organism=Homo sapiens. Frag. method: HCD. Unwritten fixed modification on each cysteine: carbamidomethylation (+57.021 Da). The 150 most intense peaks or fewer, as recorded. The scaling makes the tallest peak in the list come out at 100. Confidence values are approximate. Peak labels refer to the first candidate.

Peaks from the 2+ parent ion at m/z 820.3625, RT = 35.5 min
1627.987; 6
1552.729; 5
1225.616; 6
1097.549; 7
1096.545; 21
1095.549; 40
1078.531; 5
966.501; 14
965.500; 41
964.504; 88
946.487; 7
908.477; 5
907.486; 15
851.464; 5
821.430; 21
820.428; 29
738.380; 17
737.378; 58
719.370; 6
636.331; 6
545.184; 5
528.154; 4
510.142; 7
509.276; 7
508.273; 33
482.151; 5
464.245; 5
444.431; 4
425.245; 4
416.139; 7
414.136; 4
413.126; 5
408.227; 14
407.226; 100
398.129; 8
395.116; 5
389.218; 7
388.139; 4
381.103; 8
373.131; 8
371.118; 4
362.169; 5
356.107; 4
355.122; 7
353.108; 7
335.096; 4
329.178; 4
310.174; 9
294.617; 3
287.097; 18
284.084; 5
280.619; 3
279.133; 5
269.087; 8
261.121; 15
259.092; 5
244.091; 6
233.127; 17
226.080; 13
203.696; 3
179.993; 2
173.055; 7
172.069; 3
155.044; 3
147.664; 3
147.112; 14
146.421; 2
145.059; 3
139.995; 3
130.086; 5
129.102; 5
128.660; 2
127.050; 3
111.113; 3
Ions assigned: 147.112 y1; 310.174 y2; 407.226 y3; 508.273 y4; 636.331 y5; 737.378 y6; 907.486 y8; 964.504 y9; 1095.549 y10; 173.055 b2; 287.097 b3; 416.139 b4; 545.184 b5; 129.102 y1-H2O; 130.086 y1-NH3; 389.218 y3-H2O; 719.370 y6-H2O; 946.487 y9-H2O; 155.044 b2-H2O; 269.087 b3-H2O; 398.129 b4-H2O; 528.154 b5-NH3; 145.059 a2; 172.069 int GN; 226.080 int NE-H2O; 233.127 int PY-CO; 244.091 int NE; 259.092 int EE; 261.121 int PY; 329.178 int GGIT; 355.122 int NEE-H2O; 362.169 int TPY; 373.131 int NEE; 408.227 y3 13C; 509.276 y4 13C; 738.380 y6 13C; 965.500 y9 13C; 966.501 y9 13C2; 1096.545 y10 13C; 1097.549 y10 13C2
Ranked matches:
- DGNEEMGGITQTPYK [0.99]
Mods: none | Theoretical neutral mass: 1638.7196 Da | Precursor mass error: -5.5 ppm | Protein match: T-cell surface glycoprotein CD3 epsilon chain (CD3E, P07766) | Position in protein: 23-37